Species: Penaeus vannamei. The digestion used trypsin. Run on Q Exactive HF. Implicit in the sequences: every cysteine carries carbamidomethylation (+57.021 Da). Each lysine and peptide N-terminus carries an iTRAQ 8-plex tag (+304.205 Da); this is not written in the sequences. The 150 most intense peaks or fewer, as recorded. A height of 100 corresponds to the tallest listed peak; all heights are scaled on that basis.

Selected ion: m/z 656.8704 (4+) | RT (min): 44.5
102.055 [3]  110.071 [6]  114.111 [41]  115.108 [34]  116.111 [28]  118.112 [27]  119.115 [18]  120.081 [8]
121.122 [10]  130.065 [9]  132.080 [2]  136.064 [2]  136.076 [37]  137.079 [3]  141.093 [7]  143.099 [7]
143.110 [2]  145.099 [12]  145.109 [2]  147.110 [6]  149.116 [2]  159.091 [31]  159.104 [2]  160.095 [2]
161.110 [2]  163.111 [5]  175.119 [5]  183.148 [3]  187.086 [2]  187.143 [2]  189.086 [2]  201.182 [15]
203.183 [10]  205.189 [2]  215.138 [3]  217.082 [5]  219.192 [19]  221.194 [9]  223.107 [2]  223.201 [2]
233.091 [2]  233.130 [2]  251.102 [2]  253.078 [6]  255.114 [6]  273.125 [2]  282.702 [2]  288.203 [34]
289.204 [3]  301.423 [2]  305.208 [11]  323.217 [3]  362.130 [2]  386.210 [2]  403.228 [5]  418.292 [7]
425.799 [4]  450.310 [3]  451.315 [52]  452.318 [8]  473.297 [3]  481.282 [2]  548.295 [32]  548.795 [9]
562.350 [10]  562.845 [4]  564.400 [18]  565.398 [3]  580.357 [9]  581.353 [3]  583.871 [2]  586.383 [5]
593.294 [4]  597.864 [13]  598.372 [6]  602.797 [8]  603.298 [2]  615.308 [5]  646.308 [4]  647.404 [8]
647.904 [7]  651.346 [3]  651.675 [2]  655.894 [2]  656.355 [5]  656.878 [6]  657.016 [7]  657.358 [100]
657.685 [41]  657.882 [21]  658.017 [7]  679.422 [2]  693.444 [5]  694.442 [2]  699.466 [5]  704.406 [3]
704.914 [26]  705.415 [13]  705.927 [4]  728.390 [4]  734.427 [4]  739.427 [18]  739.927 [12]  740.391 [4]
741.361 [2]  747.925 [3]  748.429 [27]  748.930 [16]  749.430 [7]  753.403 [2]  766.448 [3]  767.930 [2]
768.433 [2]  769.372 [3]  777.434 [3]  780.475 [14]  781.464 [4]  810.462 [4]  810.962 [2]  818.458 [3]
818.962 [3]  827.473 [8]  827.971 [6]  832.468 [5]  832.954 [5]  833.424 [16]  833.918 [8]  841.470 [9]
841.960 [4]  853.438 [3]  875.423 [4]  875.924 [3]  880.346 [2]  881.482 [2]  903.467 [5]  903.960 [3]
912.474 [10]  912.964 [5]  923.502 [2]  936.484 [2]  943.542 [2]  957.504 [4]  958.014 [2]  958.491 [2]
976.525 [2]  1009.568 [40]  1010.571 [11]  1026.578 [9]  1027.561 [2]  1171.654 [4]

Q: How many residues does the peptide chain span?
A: It contains 15 residues.

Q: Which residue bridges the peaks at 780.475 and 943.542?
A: The residue matching the gap of 163.067 is tyrosine (Y), residue mass 163.063.

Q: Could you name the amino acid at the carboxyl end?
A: That is lysine (K).

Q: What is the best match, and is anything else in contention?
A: IKGSEAVDSWYSEIK (0.99)

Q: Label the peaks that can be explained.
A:
451.315	y1
114.111	tag reporter
136.076	imm(Y)
115.108	tag reporter
159.091	imm(W)
116.111	tag reporter
748.429	b9^2
118.112	tag reporter
704.914	b8^2
119.115	tag reporter
564.400	y2
739.427	b9-H2O^2
748.930	b9^2 13C
780.475	y4
597.864	b6^2
705.415	b8^2 13C
739.927	b9-H2O^2 13C
562.350	b5^2
121.122	tag reporter
841.470	b10^2
452.318	y1 13C
647.404	b7^2
647.904	b7^2 13C
749.430	b9^2 13C2
418.292	b1
832.954	b10-NH3^2
693.444	y3
832.468	b10-H2O^2
425.799	b2^2
957.504	b12-H2O^2
102.055	imm(E)
565.398	y2 13C
137.079	imm(Y) 13C
160.095	imm(W) 13C
943.542	y5
282.702	y2^2
958.014	b12-H2O^2 13C
694.442	y3 13C

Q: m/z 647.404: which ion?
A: Assignment for m/z 647.404: b7^2, i.e. the first 7 residues (IKGSEAV), charge 2+.

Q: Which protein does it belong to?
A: Golgi-associated plant pathogenesis-related protein 1 (C7M84_010544, A0A423T3S5), residues 334 to 348 (shared; other genes: 1).

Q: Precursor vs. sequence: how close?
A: Since the calculated m/z is 656.8729, the error works out to -3.8 ppm.